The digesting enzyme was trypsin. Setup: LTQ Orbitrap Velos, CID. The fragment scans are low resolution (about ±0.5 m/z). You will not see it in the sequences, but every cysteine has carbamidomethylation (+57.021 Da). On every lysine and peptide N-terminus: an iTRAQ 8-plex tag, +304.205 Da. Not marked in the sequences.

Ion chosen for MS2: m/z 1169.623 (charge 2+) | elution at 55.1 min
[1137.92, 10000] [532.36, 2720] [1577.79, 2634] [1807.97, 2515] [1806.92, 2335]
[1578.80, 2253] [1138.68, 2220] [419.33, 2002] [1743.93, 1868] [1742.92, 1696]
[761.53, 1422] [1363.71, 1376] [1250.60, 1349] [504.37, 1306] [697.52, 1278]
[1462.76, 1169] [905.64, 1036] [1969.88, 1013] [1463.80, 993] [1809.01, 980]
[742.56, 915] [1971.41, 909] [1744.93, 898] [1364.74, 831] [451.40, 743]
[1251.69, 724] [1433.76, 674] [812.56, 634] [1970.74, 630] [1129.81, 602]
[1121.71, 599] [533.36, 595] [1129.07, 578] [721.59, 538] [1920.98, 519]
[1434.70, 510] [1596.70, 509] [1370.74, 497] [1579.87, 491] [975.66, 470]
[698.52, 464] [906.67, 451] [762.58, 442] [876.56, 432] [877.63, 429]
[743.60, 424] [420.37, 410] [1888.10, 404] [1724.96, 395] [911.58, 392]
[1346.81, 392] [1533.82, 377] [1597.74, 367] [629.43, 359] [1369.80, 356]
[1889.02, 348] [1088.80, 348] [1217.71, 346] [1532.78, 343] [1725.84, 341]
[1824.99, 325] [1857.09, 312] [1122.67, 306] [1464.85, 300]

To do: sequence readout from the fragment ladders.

Taking the precursor at m/z 1169.623 with its charge of 2+, we get a neutral mass of 2337.231 Da.

y ladder (C-terminus first), start = water + proton (19.018):
y1 451.40: +432.38 = K(+304.21)
y3 761.53: +310.13 = maybe F + Y, or M(+15.99) + Y; order not shown
y4 876.56: +115.03 = D
y6 1088.80: +212.24 = maybe D + P, or L/I + V; order not shown
y7 1217.71: +128.91 = E
y9 1433.76: +216.05 = maybe D + T, or E + S; order not shown
y10 1596.70: +162.94 = Y
y12 1806.92: +210.22 = maybe L/I + P; order not shown
Step from the final y ion to the whole peptide (MH+): 531.32 = maybe A + R, or L/I + N, or Q + V, after taking off the terminal +304.21; order not shown

Take a proton (1.007) as the start and read the b series from the N-terminus:
b1 419.33: +418.32 = N with the terminal +304.21
b2 532.36: +113.03 = L/I
b3 629.43: +97.07 = P
b4 742.56: +113.13 = L/I
b5 905.64: +163.08 = Y
b7 1121.71: +216.07 = maybe D + T, or E + S; order not shown
b8 1250.60: +128.89 = E
b9 1363.71: +113.11 = L/I
b10 1462.76: +99.05 = V
b11 1577.79: +115.03 = D
b12 1724.96: +147.17 = perhaps F, or M(+15.99)
b13 1888.10: +163.14 = Y
From the last b ion to the whole peptide (MH+, less water): 432.13 = K(+304.21)

Putting the steps together: NLPLY{216.07}ELVD{147.17}YK. This is not a full sequence. Read L as L or I.

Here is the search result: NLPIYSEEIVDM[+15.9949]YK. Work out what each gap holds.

Gap 216.07 -> SE (216.075)
Gap 147.17 -> M[+15.9949] (147.035)
Calculated mass 2337.239 Da; observed 2337.231 Da.

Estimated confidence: high
Explained peaks: 451.40 y1 | 761.53 y3 | 876.56 y4 | 1088.80 y6 | 1217.71 y7 | 1433.76 y9 | 1596.70 y10 | 1806.92 y12 | 419.33 b1 | 532.36 b2 | 629.43 b3 | 742.56 b4 | 905.64 b5 | 1121.71 b7 | 1250.60 b8 | 1363.71 b9 | 1462.76 b10 | 1577.79 b11 | 1724.96 b12 | 1888.10 b13 | 504.37 a2 | 420.37 b1 isotope | 533.36 b2 isotope | 743.60 b4 isotope | 762.58 y3 isotope | 906.67 b5 isotope | 1122.67 b7 isotope | 1251.69 b8 isotope | 1364.74 b9 isotope | 1434.70 y9 isotope | 1463.80 b10 isotope | 1578.80 b11 isotope | 1597.74 y10 isotope | 1725.84 b12 isotope | 1807.97 y12 isotope | 1889.02 b13 isotope